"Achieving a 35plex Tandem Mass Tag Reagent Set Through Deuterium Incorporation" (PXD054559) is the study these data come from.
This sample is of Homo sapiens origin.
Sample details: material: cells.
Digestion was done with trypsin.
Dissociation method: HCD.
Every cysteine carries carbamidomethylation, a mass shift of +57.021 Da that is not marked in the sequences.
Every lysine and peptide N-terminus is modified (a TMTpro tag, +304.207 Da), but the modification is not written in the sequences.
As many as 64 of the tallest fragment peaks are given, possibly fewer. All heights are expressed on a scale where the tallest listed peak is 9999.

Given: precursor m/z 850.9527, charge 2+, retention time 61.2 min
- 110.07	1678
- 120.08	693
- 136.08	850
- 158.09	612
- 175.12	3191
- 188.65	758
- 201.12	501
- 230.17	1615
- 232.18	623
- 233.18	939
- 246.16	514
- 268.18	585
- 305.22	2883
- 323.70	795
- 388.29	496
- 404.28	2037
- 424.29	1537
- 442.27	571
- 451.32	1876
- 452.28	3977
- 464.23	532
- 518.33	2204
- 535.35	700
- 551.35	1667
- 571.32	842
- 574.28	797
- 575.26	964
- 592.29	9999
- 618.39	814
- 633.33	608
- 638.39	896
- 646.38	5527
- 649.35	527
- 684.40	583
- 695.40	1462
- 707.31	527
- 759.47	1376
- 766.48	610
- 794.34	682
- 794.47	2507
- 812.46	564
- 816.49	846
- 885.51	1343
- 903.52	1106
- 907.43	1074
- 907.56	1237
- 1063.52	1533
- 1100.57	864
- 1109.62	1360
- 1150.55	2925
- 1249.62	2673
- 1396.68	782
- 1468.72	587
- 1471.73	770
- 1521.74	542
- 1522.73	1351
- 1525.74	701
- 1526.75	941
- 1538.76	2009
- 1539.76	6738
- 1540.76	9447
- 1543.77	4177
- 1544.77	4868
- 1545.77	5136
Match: FVSGVLSDQMSAR
ID confidence: confident
Modified residues: only the fixed ones
Share of listed intensity explained: 39%
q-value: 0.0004
Neutral mass: 1699.891 Da
Peak assignments: y5 (592.29), b1 (452.28), y1 (175.12), y11 (1150.55), whole tag (305.22), y12 (1249.62), b5 (794.47), b2 (551.35), a1 (424.29), y10 (1063.52), b4 (695.40), b8 (1109.62), b6 (907.56), y8 (907.43), y5-NH3 (575.26), b3 (638.39), y5-H2O (574.28), immonium F (120.08), y7 (794.34), y1-NH3 (158.09), a5 (766.48), y4 (464.23), y6 (707.31), y2 (246.16)